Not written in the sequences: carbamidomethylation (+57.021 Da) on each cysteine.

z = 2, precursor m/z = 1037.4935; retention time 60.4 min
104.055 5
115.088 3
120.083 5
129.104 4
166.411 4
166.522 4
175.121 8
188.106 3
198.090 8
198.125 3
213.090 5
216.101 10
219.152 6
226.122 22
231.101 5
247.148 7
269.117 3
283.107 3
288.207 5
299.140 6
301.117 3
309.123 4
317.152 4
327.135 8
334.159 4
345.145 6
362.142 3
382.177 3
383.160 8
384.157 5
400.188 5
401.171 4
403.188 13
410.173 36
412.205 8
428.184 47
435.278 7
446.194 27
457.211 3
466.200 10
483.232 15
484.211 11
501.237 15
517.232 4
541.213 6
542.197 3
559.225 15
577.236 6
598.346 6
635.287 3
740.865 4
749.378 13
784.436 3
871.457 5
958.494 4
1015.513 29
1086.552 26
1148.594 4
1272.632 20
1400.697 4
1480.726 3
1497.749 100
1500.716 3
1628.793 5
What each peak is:
175.12: y1 +R
288.21: y2 +L
435.28: y3 +F
598.35: y4 +Y
871.46: y6 +SW
958.49: y7 +S
1015.51: y8 +G
1086.55: y9 +A
1272.63: y10 +W
1400.70: y11 +Q
1497.75: y12 +P
749.38: y12 2+
1628.79: y13 +M
231.10: b2 +ET
345.15: b3 +N
446.19: b4 +T
577.24: b5 +M
1480.73: y12-NH3
740.87: y12-NH3 2+
213.09: b2-H2O
327.14: b3-H2O
428.18: b4-H2O
559.23: b5-H2O
317.15: a3
188.11: int TN-CO
198.09: int TN-H2O
198.13: int PQ-CO
216.10: int TN
226.12: int PQ
412.21: int PQW
104.06: Imm-M
120.08: Imm-F
Proposed sequence: ETNTMPQWAGSSWYFLR
Assignment confidence: 99%
Modified residues: none | Formula: C95H132N24O27S | Theoretical neutral mass: 2072.9414 Da | Explained intensity: 67% | Precursor neutral mass: 2072.972 Da | Residues whose order the peaks leave open: E1-T2, S12-W13

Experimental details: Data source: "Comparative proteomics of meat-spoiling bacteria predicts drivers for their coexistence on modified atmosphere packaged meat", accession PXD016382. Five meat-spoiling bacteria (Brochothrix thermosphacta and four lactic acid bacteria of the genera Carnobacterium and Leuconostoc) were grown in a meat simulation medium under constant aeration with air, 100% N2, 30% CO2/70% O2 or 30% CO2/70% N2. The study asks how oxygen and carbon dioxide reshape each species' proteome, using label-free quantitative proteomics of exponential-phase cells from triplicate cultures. The sample: material: bacterial cells; medium: meat simulation medium; time: exponential growth phase. Peptides were generated by digestion with trypsin. The fragmentation method was HCD, and the measurements were made on Q Exactive HF-X.